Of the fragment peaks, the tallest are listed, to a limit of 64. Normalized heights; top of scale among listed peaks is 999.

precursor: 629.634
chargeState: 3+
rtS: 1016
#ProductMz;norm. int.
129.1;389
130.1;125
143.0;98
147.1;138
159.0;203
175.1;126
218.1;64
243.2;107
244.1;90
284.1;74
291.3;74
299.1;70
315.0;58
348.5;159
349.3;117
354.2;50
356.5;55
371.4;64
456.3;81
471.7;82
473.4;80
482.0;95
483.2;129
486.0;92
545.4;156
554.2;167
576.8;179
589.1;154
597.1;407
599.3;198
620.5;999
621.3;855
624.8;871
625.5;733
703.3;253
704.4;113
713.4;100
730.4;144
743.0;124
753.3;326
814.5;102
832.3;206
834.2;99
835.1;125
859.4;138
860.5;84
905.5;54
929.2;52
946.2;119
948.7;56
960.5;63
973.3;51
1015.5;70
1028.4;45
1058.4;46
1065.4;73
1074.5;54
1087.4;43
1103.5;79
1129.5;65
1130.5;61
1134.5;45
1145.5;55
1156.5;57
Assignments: 175.1 [y3++], 599.3 [y5+], 753.3 [y7+], 471.7 [y9++], 1028.4 [y10+], 315.0 [b3+], 730.4 [b7+], 859.4 [b8+], 1134.5 [b11+], 713.4 [b7-NH3+], 1015.5 [b10-H2O+], 129.1 [a1+], 860.5 [b8+ isotope]
What it could be:
1. RASQSSLESSTGPSYSRS	90%
Modified residues: none; Chemical formula: C75H123N25O32; Intensity explained: 18%; Taxon: Mus musculus; Neutral mass: 1885.880 Da; Order not shown by the fragments: R1-S3, Q4-L7, S10-T11, G12-P13, S14-Y15, S16-S18

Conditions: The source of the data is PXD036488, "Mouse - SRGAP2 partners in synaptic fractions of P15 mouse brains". The sample analysed here came from Mus musculus. Conditions of this sample: strain: Swiss; material: brain synaptic membrane fraction; time: postnatal day 15; extract: co-immunoprecipitation, on-bead tryptic digest. Proteins were digested with trypsin. The instrument was Orbitrap Fusion, and the fragmentation method was HCD. Expect fragment mass errors of up to 0.5 m/z.